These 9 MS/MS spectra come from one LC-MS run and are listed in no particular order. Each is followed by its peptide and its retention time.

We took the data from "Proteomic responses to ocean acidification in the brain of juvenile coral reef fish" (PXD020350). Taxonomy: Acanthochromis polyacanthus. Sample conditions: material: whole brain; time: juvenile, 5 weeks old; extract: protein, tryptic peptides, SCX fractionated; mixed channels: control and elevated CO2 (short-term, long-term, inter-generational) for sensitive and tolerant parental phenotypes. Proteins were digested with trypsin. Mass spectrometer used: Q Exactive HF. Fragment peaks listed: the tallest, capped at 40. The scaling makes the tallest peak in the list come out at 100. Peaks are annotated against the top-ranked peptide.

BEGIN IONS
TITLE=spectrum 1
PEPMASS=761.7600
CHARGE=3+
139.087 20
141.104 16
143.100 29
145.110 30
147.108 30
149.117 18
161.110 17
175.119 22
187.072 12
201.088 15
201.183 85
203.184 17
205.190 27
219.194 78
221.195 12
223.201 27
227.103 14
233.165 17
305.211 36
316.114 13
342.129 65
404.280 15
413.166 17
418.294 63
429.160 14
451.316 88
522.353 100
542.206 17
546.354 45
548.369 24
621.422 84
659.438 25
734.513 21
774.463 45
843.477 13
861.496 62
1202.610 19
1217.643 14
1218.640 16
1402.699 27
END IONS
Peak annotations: 522.353 is y2; 451.316 is y1; 621.422 is y3; 342.129 is int. PED; 418.294 is b1; 861.496 is b5; 546.354 is b2; 774.463 is b4; 305.211 is whole tag; 1402.699 is b10; 659.438 is b3; 734.513 is y4; 1202.610 is b8; 542.206 is int. PEDAE; 413.166 is int. PEDA; 201.088 is int. AE; 227.103 is int. PE; 429.160 is int. DSPE; 316.114 is int. EDA; 843.477 is b5-H2O; 187.072 is int. DA
Peptide: [+304.2054]-LQLDSPEDAEFIVAK[+304.2054]
Estimated probability: 0.99
Elution time: 33.0 minutes

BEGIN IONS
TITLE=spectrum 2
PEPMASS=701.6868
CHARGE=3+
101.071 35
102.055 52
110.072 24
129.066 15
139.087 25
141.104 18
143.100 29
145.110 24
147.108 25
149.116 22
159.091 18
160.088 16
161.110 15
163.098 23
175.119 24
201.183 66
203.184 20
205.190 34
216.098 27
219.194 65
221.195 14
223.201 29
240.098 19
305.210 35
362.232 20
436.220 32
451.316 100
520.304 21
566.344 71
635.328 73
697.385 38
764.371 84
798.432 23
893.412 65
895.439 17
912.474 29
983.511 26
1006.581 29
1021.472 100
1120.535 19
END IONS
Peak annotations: 1021.472 is b7; 451.316 is y1; 764.371 is b5; 635.328 is b4; 566.344 is y2; 893.412 is b6; 102.055 is Imm-E; 697.385 is y3; 101.071 is Imm-Q; 305.210 is whole tag; 912.474 is y5; 216.098 is int. NT; 983.511 is y6; 798.432 is y4; 520.304 is b3; 362.232 is b1; 1120.535 is b8
Peptide: [+304.2054]-GGTDEEQVANTMDK[+304.2054]
Estimated probability: 0.99
Elution time: 17.7 minutes

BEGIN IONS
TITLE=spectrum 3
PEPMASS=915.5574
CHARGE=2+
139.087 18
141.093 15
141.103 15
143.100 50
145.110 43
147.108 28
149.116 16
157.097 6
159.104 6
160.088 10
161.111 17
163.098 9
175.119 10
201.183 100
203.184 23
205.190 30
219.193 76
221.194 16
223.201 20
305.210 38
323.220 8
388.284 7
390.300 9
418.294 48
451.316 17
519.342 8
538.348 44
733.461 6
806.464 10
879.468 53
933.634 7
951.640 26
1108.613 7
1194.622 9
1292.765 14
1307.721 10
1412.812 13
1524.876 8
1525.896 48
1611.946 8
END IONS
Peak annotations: 879.468 is y5; 418.294 is b1; 538.348 is y2; 305.210 is whole tag; 951.640 is b3; 451.316 is y1; 1292.765 is b6; 1412.812 is y7; 390.300 is a1; 519.342 is b2; 933.634 is b3-H2O
Peptide: [+304.2054]-ITK[+304.2054]PEDSK[+304.2054]
Estimated probability: 0.99
Elution time: 12.8 minutes

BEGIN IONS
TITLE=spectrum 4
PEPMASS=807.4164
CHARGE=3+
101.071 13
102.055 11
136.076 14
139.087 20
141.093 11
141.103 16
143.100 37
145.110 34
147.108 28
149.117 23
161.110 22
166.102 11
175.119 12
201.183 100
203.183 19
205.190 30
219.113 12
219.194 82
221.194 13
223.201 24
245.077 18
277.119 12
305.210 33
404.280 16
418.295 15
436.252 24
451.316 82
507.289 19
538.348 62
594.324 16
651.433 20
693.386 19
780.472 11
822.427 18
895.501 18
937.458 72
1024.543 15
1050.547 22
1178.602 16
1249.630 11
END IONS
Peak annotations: 451.316 is y1; 937.458 is b6; 538.348 is y2; 305.210 is whole tag; 436.252 is b1; 1050.547 is b7; 651.433 is y3; 507.289 is b2; 693.386 is b4; 245.077 is int. ED; 895.501 is y5; 822.427 is b5; 1178.602 is b8; 594.324 is b3; 1024.543 is y6; 101.071 is Imm-Q; 219.113 is int. AF; 277.119 is int. FE; 780.472 is y4; 102.055 is Imm-E; 1249.630 is b9
Peptide: [+304.2054]-MASVEDLQAFEDELSK[+304.2054]
Estimated probability: 0.99
Elution time: 37.9 minutes

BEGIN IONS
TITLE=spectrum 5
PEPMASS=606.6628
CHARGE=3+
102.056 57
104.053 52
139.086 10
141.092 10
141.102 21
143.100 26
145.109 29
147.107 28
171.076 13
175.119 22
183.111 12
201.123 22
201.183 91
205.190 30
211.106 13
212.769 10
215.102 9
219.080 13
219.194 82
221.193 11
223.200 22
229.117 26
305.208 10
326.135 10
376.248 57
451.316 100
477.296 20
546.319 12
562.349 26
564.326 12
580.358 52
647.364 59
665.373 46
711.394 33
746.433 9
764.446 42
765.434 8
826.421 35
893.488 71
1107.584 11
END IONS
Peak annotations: 451.316 is y1; 893.488 is b6; 647.364 is b4-H2O; 376.248 is b1; 102.056 is Imm-E; 104.053 is Imm-M; 580.358 is y2; 665.373 is b4; 764.446 is b5; 826.421 is y4; 711.394 is y3; 562.349 is y2-H2O; 229.117 is int. VE; 201.123 is int. TV; 477.296 is b2; 211.106 is int. VE-H2O; 546.319 is b3-H2O; 564.326 is b3; 183.111 is int. TV-H2O; 1107.584 is b8; 746.433 is b5-H2O; 215.102 is int. VD
Peptide: [+304.2054]-ATSTVEVDMEK[+304.2054]
Estimated probability: 0.99
Elution time: 20.0 minutes

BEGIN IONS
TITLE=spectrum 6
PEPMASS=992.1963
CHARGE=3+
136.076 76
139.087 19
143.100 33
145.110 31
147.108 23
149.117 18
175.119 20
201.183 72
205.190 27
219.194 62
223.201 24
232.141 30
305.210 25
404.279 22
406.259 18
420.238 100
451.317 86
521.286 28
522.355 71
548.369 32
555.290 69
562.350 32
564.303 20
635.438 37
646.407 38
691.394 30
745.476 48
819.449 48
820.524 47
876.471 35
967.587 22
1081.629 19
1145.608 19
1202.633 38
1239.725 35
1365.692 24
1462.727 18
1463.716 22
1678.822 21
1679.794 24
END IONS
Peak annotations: 451.317 is y1; 136.076 is Imm-Y; 522.355 is y2; 819.449 is b5; 820.524 is y5; 1202.633 is b10; 635.438 is y3; 876.471 is b6; 562.350 is b3; 691.394 is b4; 305.210 is whole tag; 1365.692 is b11; 967.587 is y6; 1145.608 is b9; 1081.629 is y7; 406.259 is b1
Peptide: [+304.2054]-TGVEQGPTAGYLAESQNFGQLAK[+304.2054]
Estimated probability: 0.99
Elution time: 29.7 minutes

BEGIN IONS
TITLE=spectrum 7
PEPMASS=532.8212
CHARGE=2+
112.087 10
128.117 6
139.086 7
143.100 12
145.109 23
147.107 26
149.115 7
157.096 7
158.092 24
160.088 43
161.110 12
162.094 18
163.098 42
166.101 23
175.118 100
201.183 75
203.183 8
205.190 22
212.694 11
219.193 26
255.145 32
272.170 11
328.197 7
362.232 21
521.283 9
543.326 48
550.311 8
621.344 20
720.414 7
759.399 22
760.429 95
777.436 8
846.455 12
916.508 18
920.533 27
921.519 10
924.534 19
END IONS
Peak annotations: 175.118 is y1; 158.092 is y1-NH3; 362.232 is b1; 621.344 is b4; 112.087 is Imm-R-NH3; 777.436 is b6; 550.311 is b3; 720.414 is b5; 328.197 is y3-NH3
Peptide: [+304.2054]-GSTAVGIR
Estimated probability: 0.99
Elution time: 11.3 minutes

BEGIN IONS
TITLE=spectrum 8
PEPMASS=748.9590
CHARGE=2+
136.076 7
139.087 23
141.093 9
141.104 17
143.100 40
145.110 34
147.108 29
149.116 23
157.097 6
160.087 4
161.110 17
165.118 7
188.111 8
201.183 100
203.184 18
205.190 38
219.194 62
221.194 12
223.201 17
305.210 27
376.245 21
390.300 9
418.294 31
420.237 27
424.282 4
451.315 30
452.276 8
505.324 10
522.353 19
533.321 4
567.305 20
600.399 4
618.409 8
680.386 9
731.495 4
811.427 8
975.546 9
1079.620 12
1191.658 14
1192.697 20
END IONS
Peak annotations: 418.294 is b1; 451.315 is y1; 305.210 is whole tag; 522.353 is y2; 1079.620 is y7; 505.324 is b2; 390.300 is a1; 618.409 is b3; 600.399 is b3-H2O; 731.495 is b4
Peptide: [+304.2054]-ISLLEDAK[+304.2054]
Estimated probability: 0.99
Elution time: 29.3 minutes

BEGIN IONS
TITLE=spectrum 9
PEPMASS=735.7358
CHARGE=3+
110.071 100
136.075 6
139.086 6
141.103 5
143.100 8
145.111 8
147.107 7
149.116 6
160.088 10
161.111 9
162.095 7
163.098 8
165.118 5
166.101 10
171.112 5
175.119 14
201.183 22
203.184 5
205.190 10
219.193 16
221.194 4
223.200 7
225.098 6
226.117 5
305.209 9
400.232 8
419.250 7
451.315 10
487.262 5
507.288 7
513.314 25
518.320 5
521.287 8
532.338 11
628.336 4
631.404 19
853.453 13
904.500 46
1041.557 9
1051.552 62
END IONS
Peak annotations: 110.071 is Imm-H; 1051.552 is y9; 904.500 is b6; 513.314 is y4; 631.404 is b3; 175.119 is y1; 853.453 is y7; 532.338 is b2; 1041.557 is b7; 521.287 is b7^2+; 400.232 is y3; 419.250 is b1; 226.117 is int. PQ; 628.336 is y5
Peptide: [+304.2054]-NLVTGDHIPTPQDLPQR
Estimated probability: 0.99
Elution time: 24.4 minutes